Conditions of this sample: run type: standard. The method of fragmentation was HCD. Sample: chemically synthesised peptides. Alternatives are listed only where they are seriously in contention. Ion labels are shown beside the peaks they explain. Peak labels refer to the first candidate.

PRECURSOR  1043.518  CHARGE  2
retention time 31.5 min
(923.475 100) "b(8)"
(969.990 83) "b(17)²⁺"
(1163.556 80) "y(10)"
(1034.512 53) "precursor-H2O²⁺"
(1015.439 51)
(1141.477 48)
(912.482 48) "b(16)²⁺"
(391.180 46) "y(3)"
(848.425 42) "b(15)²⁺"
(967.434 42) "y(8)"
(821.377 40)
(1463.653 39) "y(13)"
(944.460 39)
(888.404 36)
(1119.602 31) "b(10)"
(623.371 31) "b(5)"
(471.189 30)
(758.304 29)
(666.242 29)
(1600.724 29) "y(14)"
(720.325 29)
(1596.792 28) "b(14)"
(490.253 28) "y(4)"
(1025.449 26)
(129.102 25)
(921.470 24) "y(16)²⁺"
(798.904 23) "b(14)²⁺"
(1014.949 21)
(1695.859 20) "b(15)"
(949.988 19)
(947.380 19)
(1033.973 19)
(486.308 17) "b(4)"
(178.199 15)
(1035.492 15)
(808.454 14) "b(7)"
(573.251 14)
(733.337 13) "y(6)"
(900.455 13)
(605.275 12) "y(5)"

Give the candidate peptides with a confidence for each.
LMKIHGQDPVSFQDVKDE
Est. probability: 99%
Alternative assignments: n/a

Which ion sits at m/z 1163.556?
The ion observed at m/z 1163.556 is y(10). It represents the last 10 residues (PVSFQDVKDE), charge 1+.

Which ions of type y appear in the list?
y3, y4, y5, y6, y8, y10, y13, y14 and y16.

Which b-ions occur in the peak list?
b4, b5, b7, b8, b10, b14, b15, b16 and b17.